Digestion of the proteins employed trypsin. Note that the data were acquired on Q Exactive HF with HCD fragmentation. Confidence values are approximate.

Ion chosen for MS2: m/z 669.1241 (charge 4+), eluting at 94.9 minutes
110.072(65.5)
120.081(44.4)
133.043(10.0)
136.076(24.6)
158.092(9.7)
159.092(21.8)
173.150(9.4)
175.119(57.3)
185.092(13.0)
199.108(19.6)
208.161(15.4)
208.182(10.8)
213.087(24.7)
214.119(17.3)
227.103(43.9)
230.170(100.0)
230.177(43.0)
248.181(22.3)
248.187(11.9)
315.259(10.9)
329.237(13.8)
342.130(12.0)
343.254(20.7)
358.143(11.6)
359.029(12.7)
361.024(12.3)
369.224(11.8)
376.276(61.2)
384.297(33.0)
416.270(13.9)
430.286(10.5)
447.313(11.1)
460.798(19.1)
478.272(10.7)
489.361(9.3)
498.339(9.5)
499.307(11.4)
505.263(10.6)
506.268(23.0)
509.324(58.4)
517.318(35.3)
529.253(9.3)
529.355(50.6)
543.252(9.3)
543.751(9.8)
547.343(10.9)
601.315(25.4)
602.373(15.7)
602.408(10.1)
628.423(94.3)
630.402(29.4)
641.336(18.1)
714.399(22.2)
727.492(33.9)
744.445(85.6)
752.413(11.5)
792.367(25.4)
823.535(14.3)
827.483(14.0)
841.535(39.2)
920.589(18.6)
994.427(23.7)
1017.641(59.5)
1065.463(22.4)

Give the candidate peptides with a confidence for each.
[TMT6plex]-LSSLNLTPDPEMEPPPK[TMT6plex]PPR - high

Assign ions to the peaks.
175.119 -> y1, 369.224 -> y3, 823.535 -> y5, 920.589 -> y6, 460.798 -> y6++, 1017.641 -> y7, 509.324 -> y7++, 752.413 -> y11++, 343.254 -> b1, 430.286 -> b2, 517.318 -> b3, 630.402 -> b4, 744.445 -> b5, 158.092 -> y1-NH3, 499.307 -> b3-H2O, 315.259 -> a1, 602.408 -> a4, 342.130 -> internal DPE, 358.143 -> internal PEM, 230.170 -> cleaved tag

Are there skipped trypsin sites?
Missed sites: 0.